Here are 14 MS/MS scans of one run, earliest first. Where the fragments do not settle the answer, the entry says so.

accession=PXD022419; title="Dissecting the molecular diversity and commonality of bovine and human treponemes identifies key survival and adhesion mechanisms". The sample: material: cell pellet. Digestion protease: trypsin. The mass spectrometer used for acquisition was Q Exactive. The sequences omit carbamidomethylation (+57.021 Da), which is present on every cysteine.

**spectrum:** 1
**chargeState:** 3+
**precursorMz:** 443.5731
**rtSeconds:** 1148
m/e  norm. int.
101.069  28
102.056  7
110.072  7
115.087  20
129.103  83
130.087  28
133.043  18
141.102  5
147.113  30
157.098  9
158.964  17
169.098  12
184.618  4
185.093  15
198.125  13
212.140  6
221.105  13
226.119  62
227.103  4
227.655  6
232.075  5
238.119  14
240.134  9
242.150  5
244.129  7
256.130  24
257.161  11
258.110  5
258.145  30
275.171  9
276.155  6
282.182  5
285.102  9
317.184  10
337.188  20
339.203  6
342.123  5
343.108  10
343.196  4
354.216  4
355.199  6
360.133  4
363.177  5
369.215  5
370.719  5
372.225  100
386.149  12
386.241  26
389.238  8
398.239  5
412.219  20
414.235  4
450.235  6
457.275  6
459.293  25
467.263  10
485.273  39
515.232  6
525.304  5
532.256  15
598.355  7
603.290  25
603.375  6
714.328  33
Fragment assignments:
147.113 → y_1
275.171 → y_2
372.225 → y_3
532.256 → y_4
603.290 → y_5
317.184 → b_3
414.235 → b_4
485.273 → b_5
598.355 → b_6
129.103 → y_1-18
130.087 → y_1-17
257.161 → y_2-18
258.145 → y_2-17
354.216 → y_3-18
355.199 → y_3-17
515.232 → y_4-17
714.328 → y_6-17
212.140 → b_2-18
467.263 → b_5-18
386.241 → a_4
457.275 → a_5
238.119 → int. SPA-18
256.130 → int. SPA
282.182 → int. PAL
360.133 → int. QAC
369.215 → int. SPAL
386.149 → int. CPQ
133.043 → Imm-C(cam)
Potential peptides:
1) TKSPALQACPQK	0.99
Modified residues: only the fixed ones
Molecular formula: C56H97N17O18S
Share of listed intensity explained: 59%
Backbone bonds with an ion: 9 of 11

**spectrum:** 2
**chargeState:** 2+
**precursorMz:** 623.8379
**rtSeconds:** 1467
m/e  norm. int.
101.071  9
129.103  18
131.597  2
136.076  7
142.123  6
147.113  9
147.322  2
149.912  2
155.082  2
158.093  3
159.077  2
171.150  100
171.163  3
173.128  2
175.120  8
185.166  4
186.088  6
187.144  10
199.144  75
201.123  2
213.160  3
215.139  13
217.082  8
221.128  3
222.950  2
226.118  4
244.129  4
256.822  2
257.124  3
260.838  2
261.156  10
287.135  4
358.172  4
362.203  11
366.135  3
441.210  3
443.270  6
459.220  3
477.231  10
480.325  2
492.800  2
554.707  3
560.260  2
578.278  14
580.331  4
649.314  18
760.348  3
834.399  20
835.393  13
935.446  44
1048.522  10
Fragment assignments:
147.113 → y_1
261.156 → y_2
362.203 → y_3
477.231 → y_4
578.278 → y_5
649.314 → y_6
834.399 → y_8
935.446 → y_9
1048.522 → y_10
199.144 → b_2
129.103 → y_1-18
244.129 → y_2-17
459.220 → y_4-18
560.260 → y_5-18
760.348 → y_7-17
171.150 → a_2
158.093 → int. GQ-28
159.077 → int. TG
185.166 → int. VI-28
186.088 → int. GQ
187.144 → int. IT-28
213.160 → int. VI
215.139 → int. IT
217.082 → int. TD
257.124 → int. GQA
287.135 → int. TGQ
358.172 → int. TGQA
101.071 → Imm-Q
Potential peptides:
1) VVITGQATDTNK	0.99
Modified residues: none
Molecular formula: C52H91N15O20
Share of listed intensity explained: 84%
Backbone bonds with an ion: 9 of 11

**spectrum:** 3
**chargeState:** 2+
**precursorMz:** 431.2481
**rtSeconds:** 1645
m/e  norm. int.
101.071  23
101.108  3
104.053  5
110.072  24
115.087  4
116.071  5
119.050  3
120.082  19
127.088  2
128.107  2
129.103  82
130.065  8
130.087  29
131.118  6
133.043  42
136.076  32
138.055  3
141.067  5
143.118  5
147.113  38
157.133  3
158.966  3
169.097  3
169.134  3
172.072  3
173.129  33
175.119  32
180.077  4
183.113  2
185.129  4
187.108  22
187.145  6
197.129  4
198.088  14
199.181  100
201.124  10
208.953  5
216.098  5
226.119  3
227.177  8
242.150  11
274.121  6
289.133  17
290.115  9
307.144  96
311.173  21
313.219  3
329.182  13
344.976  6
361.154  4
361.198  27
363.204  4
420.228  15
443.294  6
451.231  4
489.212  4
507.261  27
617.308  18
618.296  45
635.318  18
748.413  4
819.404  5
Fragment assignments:
147.113 → y_1
307.144 → y_2
420.228 → y_3
507.261 → y_4
635.318 → y_5
748.413 → y_6
227.177 → b_2
129.103 → y_1-18
130.087 → y_1-17
289.133 → y_2-18
290.115 → y_2-17
617.308 → y_5-18
618.296 → y_5-17
199.181 → a_2
173.129 → int. SI-28
183.113 → int. SI-18
198.088 → int. QS-18
201.124 → int. SI
216.098 → int. QS
242.150 → int. IQ
274.121 → int. IC
311.173 → int. IQS-18
329.182 → int. IQS
361.154 → int. SIC
489.212 → int. QSIC
101.071 → Imm-Q
101.108 → Imm-K
133.043 → Imm-C(cam)
Potential peptides:
1) LIQSICK	0.99
Modified residues: only the fixed ones
Molecular formula: C37H68N10O11S
Share of listed intensity explained: 72%
Backbone bonds with an ion: 6 of 6

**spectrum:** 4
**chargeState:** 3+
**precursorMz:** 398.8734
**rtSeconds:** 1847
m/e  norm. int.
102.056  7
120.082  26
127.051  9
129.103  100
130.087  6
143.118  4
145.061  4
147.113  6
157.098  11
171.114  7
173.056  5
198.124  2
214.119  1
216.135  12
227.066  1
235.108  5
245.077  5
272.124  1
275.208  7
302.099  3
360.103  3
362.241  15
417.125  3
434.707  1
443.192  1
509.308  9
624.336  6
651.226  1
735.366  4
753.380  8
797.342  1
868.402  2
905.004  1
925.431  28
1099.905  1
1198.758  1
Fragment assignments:
147.113 → y_1
275.208 → y_2
362.241 → y_3
509.308 → y_4
624.336 → y_5
753.380 → y_6
868.402 → y_7
434.707 → y_7^2+
925.431 → y_8
171.114 → b_2
129.103 → y_1-18
130.087 → y_1-17
735.366 → y_6-18
143.118 → a_2
145.061 → int. GD-28
157.098 → int. GV
173.056 → int. GD
198.124 → int. SK-18
214.119 → int. GVG
216.135 → int. SK
227.066 → int. DE-18
235.108 → int. FS
245.077 → int. DE
272.124 → int. VGD
302.099 → int. GDE
360.103 → int. DED
417.125 → int. GDED
102.056 → Imm-E
120.082 → Imm-F
Potential peptides:
1) LGVGDEDFSKK	0.99
Modified residues: none
Molecular formula: C52H83N13O19
Share of listed intensity explained: 95%
Backbone bonds with an ion: 9 of 10

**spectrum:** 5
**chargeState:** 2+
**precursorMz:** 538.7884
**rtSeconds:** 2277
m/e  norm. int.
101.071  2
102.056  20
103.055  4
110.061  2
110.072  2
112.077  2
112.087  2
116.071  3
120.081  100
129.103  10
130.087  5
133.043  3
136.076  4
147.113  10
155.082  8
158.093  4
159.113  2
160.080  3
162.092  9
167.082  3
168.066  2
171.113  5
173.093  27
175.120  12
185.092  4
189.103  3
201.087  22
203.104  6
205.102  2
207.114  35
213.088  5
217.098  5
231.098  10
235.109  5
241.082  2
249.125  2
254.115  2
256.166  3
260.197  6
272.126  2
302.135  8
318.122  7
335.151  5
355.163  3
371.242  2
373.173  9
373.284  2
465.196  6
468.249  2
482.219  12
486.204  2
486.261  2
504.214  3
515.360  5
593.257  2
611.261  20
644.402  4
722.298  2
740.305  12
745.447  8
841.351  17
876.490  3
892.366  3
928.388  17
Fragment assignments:
147.113 → y_1
260.197 → y_2
373.284 → y_3
515.360 → y_5
644.402 → y_6
745.447 → y_7
876.490 → y_8
201.087 → b_2
129.103 → y_1-18
130.087 → y_1-17
173.093 → a_2
102.056 → Imm-E
Potential peptides:
1) AEMTEAAIIK	0.99
Modified residues: none
Molecular formula: C46H81N11O16S
Share of listed intensity explained: 24%
Backbone bonds with an ion: 7 of 9
Probably mixed in: FSTEEFCR, charge 2, m/z 538.23; its peaks: y_1 175.120, b_2 235.109, y_2 335.151, y_3 482.219, y_4 611.261, y_5 740.305, y_6 841.351, y_7 928.388

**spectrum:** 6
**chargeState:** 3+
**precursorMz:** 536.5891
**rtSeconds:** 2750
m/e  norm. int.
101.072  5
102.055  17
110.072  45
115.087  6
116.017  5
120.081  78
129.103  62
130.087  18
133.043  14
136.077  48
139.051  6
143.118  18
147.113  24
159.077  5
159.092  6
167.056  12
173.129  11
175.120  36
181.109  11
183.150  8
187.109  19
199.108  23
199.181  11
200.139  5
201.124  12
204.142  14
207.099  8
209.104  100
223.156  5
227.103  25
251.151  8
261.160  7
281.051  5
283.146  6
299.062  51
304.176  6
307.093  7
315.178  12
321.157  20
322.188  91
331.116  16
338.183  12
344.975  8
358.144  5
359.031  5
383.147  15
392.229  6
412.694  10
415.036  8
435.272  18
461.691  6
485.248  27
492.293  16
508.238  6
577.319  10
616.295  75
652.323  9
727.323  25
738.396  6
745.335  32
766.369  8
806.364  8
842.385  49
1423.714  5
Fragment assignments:
175.120 → y_1
338.183 → y_2
485.248 → y_3
616.295 → y_4
745.335 → y_5
842.385 → y_6
209.104 → b_2
322.188 → b_3
435.272 → b_4
492.293 → b_5
652.323 → b_6
766.369 → b_7
321.157 → y_2-17
727.323 → y_5-18
412.694 → y_6-18^2+
304.176 → b_3-18
181.109 → a_2
199.108 → int. PE-28
223.156 → int. HL-28
227.103 → int. PE
251.151 → int. HL
358.144 → int. PEM
102.055 → Imm-E
110.072 → Imm-H
120.081 → Imm-F
133.043 → Imm-C(cam)
136.077 → Imm-Y
Potential peptides:
1) AHLIGCNPEMFYR	0.99
Modified residues: only the fixed ones
Molecular formula: C71H106N20O19S2
Share of listed intensity explained: 65%
Backbone bonds with an ion: 11 of 12

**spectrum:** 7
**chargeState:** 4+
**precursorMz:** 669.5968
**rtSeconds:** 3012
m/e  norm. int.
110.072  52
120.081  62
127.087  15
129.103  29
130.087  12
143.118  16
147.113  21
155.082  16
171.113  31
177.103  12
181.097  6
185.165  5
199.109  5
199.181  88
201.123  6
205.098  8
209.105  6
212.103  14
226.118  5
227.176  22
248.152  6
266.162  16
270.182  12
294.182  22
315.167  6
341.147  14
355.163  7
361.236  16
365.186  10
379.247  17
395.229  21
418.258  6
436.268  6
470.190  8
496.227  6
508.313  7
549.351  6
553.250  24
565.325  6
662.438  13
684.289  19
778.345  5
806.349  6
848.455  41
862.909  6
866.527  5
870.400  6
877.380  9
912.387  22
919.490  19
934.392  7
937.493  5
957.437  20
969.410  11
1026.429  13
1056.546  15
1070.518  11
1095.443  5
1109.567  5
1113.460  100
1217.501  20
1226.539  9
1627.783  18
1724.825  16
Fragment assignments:
147.113 → y_1
294.182 → y_2
395.229 → y_3
508.313 → y_4
848.455 → y_7
919.490 → y_8
1056.546 → y_9
1627.783 → y_15
1724.825 → y_16
862.909 → y_16^2+
266.162 → b_2
379.247 → b_3
127.087 → b_3^3+
129.103 → y_1-18
130.087 → y_1-17
1109.567 → y_10-18
248.152 → b_2-18
361.236 → b_3-18
212.103 → int. GPG
226.118 → int. PGA
341.147 → int. PNE
355.163 → int. PGAE
470.190 → int. PGAED
110.072 → Imm-H
120.081 → Imm-F
Potential peptides:
1) HKIPTIGFGPGAEDQAHAPNEITFK	0.90
Modified residues: none
Molecular formula: C121H183N33O36
Share of listed intensity explained: 44%
Backbone bonds with an ion: 11 of 24
Probably mixed in: IISGGPMMGMSMK, charge 2, m/z 670.32; its peaks: b_2 227.176, y_3 365.186, y_4 496.227, y_5 553.250, y_6 684.289, y_8 912.387, y_9 969.410, y_10 1026.429, y_11 1113.460, y_12 1226.539

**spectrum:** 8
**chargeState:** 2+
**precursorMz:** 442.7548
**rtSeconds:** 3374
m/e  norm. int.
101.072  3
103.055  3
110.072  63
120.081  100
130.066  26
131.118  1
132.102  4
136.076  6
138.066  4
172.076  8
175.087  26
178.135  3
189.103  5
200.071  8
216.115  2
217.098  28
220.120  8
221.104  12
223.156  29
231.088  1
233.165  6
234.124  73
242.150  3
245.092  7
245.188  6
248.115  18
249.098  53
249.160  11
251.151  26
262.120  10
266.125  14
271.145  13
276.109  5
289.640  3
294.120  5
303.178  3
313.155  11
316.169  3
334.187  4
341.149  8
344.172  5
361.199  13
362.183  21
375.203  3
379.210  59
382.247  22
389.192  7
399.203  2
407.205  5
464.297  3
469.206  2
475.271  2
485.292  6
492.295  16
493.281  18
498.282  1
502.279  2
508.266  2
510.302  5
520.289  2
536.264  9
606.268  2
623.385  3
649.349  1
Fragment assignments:
132.102 → y_1
245.188 → y_2
382.247 → y_3
510.302 → y_4
623.385 → y_5
262.120 → b_2
375.203 → b_3
492.295 → y_4-18
493.281 → y_4-17
245.092 → b_2-17
234.124 → a_2
379.210 → int. IQH
101.072 → Imm-Q
110.072 → Imm-H
120.081 → Imm-F
Potential peptides:
1) NFIQHIL	0.99
Modified residues: none
Molecular formula: C42H65N11O10
Share of listed intensity explained: 47%
Backbone bonds with an ion: 5 of 6

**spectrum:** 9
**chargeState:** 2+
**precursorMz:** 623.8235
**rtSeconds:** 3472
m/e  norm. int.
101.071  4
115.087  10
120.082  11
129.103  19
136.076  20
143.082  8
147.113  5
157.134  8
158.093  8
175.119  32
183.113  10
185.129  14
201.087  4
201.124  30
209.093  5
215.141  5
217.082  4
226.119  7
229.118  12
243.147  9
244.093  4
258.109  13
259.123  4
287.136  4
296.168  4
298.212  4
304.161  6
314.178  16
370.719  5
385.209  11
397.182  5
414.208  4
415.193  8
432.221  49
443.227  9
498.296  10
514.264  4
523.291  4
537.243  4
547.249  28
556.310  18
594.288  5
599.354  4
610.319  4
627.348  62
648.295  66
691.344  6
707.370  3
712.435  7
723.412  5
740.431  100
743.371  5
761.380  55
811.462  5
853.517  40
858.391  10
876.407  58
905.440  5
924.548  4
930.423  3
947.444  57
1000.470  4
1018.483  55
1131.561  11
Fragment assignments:
147.113 → y_1
691.344 → y_6
905.440 → y_8
229.118 → b_2
129.103 → y_1-18
201.124 → a_2
Potential peptides:
1) EVLDVMNDLAK	0.90
Modified residues: none
Molecular formula: C53H91N13O19S
Share of listed intensity explained: 8%
Backbone bonds with an ion: 4 of 10
Probably mixed in: NKAEIALLAADLTDQER, charge 3, m/z 624.34; its peaks: y_1 175.119, b_2 243.147, y_2 304.161, y_3 432.221, b_4 443.227, y_4 547.249, b_5 556.310, b_6 627.348, y_5 648.295, b_7 740.431, y_6 761.380, b_8 853.517, y_7 876.407, b_9 924.548, y_8 947.444, y_9 1018.483, y_10 1131.561

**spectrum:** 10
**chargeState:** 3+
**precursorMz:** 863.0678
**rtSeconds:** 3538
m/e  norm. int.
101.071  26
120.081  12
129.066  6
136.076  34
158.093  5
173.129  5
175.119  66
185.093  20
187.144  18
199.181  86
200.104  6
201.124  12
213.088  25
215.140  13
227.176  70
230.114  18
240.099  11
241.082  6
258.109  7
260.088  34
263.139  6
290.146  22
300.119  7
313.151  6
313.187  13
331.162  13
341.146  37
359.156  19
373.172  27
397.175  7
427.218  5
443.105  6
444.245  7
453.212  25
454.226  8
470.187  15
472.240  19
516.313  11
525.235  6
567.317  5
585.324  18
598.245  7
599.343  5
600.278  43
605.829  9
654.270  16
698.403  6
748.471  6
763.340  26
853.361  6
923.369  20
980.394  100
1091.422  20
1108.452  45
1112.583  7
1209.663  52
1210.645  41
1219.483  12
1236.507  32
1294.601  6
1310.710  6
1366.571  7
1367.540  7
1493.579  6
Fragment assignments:
175.119 → y_1
290.146 → y_2
453.212 → y_3
600.278 → y_4
763.340 → y_5
923.369 → y_6
980.394 → y_7
1108.452 → y_8
1236.507 → y_9
853.361 → y_13^2+
227.176 → b_2
599.343 → b_6
698.403 → b_7
158.093 → y_1-17
373.172 → y_5-18^2+
1091.422 → y_8-17
1219.483 → y_9-17
199.181 → a_2
173.129 → int. LS-28
185.093 → int. PS
201.124 → int. LS
213.088 → int. PD
230.114 → int. QE-28
240.099 → int. QE-18
258.109 → int. QE
260.088 → int. SGD
300.119 → int. SPD
341.146 → int. PDQ
359.156 → int. SGDV
397.175 → int. PSPD
470.187 → int. PDQE
598.245 → int. PDQEQ
654.270 → int. PSPDQE
101.071 → Imm-Q
120.081 → Imm-F
136.076 → Imm-Y
Potential peptides:
1) IILSGDVPSPDQEQQGCYFYDR	0.99
Modified residues: only the fixed ones
Molecular formula: C113H167N29O39S
Share of listed intensity explained: 74%
Backbone bonds with an ion: 13 of 21

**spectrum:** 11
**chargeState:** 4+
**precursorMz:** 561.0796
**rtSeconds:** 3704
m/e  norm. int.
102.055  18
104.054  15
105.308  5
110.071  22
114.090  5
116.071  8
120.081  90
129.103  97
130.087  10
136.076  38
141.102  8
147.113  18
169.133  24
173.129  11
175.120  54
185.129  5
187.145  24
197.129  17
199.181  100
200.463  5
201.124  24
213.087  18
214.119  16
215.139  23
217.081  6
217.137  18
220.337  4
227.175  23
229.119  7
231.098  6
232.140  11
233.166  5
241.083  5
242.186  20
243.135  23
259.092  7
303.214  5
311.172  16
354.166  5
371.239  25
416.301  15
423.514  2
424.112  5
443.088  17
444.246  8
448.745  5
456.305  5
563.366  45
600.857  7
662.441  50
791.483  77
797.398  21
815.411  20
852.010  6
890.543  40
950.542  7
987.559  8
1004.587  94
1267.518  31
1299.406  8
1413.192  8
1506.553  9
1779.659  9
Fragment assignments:
175.120 → y_1
303.214 → y_2
416.301 → y_3
563.366 → y_4
662.441 → y_5
791.483 → y_6
890.543 → y_7
1004.587 → y_8
600.857 → y_10^2+
227.175 → b_2
987.559 → y_8-17
199.181 → a_2
169.133 → int. PV-28
173.129 → int. TV-28
197.129 → int. PV
201.124 → int. TV
213.087 → int. DP
214.119 → int. VN
215.139 → int. IE-28
229.119 → int. VE
231.098 → int. EE-28
241.083 → int. EE-18
242.186 → int. LK
243.135 → int. IE
259.092 → int. EE
311.172 → int. PVN
444.246 → int. KTVD
102.055 → Imm-E
120.081 → Imm-F
Potential peptides:
1) IIEELKTVDPVNVEVFLKR	0.99
Modified residues: none
Molecular formula: C103H173N25O30
Share of listed intensity explained: 64%
Backbone bonds with an ion: 10 of 18

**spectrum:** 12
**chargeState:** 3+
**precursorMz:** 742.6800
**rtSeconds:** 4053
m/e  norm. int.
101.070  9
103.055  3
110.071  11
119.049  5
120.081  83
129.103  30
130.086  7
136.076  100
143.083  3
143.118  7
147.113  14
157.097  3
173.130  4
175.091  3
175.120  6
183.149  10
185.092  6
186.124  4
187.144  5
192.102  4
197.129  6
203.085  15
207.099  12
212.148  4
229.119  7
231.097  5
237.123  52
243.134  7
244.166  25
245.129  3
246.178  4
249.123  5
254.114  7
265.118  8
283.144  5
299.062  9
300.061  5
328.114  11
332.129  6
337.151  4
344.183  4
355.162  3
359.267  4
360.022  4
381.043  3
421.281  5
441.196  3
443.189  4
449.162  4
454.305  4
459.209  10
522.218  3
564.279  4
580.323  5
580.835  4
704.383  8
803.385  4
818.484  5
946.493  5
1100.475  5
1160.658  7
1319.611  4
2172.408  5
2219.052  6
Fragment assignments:
147.113 → y_1
246.178 → y_2
359.267 → y_3
704.383 → y_6
946.493 → y_8
265.118 → b_2
129.103 → y_1-18
130.086 → y_1-17
344.183 → y_6-17^2+
449.162 → b_4-18
237.123 → a_2
157.097 → int. PS-28
185.092 → int. PS
229.119 → int. LD
231.097 → int. TE
243.134 → int. EL
459.209 → int. ELDT
120.081 → Imm-F
136.076 → Imm-Y
Potential peptides:
1) TYDSMPSSTYFELDTELVK	0.90
Modified residues: none
Molecular formula: C99H148N20O36S
Share of listed intensity explained: 57%
Backbone bonds with an ion: 6 of 18

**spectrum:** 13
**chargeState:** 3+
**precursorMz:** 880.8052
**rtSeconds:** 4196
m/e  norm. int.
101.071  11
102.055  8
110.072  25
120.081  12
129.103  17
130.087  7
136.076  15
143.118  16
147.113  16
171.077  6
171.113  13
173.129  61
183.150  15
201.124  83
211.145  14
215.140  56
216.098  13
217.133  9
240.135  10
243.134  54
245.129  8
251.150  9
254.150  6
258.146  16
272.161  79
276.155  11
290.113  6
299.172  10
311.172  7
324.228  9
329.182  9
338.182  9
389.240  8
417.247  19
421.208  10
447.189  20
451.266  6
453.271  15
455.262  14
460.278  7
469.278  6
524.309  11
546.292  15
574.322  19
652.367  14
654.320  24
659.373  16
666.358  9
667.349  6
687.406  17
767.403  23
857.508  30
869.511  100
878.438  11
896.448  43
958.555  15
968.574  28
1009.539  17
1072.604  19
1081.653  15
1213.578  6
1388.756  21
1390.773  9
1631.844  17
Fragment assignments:
147.113 → y_1
276.155 → y_2
389.240 → y_3
460.278 → y_4
574.322 → y_5
687.406 → y_6
857.508 → y_8
958.555 → y_9
1072.604 → y_10
1631.844 → y_15
243.134 → b_2
896.448 → b_8
1009.539 → b_9
129.103 → y_1-18
130.087 → y_1-17
258.146 → y_2-18
878.438 → b_8-18
215.140 → a_2
299.172 → int. LNA
311.172 → int. QTV-18
329.182 → int. QTV
338.182 → int. TVH
447.189 → int. PFSD
451.266 → int. TVHI
101.071 → Imm-Q
102.055 → Imm-E
110.072 → Imm-H
120.081 → Imm-F
Potential peptides:
1) IETSQTVHIPFSDINTGLLNAIEK	0.99
Modified residues: none
Molecular formula: C117H190N30O39
Share of listed intensity explained: 40%
Backbone bonds with an ion: 12 of 23
Probably mixed in: TVAVGSYLVPILEAQAK, charge 2, m/z 880.01; its peaks: b_2 201.124, b_3 272.161, y_4 417.247, y_5 546.292, y_6 659.373, y_8 869.511, y_9 968.574

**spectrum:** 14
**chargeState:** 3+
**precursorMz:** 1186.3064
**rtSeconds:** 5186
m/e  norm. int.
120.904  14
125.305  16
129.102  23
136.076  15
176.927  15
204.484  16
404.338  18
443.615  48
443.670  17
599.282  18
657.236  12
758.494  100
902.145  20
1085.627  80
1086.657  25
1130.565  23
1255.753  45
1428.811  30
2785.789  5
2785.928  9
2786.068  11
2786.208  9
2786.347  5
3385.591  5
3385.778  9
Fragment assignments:
758.494 → y_6
1085.627 → y_9
1255.753 → y_11
599.282 → int. PLCVE
Potential peptides:
1) IIKEFEPLCVEMEGAAIAQTAAVNNVPFIILR	0.60